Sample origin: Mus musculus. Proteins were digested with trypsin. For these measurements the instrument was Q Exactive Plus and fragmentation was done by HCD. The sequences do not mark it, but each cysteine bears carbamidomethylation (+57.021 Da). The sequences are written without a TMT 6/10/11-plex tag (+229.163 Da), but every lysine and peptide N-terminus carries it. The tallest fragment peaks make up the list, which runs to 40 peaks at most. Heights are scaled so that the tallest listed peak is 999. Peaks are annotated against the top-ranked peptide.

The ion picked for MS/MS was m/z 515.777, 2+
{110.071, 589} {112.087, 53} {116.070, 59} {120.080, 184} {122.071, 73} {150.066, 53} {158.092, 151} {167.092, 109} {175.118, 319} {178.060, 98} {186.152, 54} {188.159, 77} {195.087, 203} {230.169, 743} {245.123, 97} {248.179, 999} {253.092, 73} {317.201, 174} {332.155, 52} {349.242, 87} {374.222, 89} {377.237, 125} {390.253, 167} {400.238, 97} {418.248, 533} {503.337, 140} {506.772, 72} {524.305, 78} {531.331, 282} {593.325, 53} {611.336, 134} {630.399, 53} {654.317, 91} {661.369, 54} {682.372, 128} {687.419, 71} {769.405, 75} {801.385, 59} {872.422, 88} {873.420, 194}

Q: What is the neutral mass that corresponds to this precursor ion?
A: M = (m/z − 1.00728) × 2 = 1029.539 Da.

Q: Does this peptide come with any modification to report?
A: Modifications to report: none.

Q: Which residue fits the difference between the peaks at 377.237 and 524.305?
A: Observed 147.068, residue mass 147.068, matched to phenylalanine (F).

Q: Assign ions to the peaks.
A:
immonium R-NH3 112.087
immonium F 120.080
y1-NH3 158.092
y1 175.118
tag ion 230.169
y2-NH3 245.123
y3-NH3 332.155
a1 349.242
b1 377.237
parent-H2O(2+) 506.772
b2 524.305
b3-H2O 593.325
b3 611.336
y6 654.317
b4 682.372
b5 769.405

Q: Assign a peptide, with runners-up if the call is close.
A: FFSASSR
Confidence: very high, 99%

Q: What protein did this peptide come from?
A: Rab5 GDP/GTP exchange factor (Rabgef1, Q9JM13), residues 104 to 110.

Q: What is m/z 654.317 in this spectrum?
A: m/z 654.317 corresponds to y6, i.e. the last 6 residues (FSASSR), charge 1+.

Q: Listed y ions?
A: y1 and y6.

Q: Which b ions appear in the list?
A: b1, b2, b3, b4 and b5.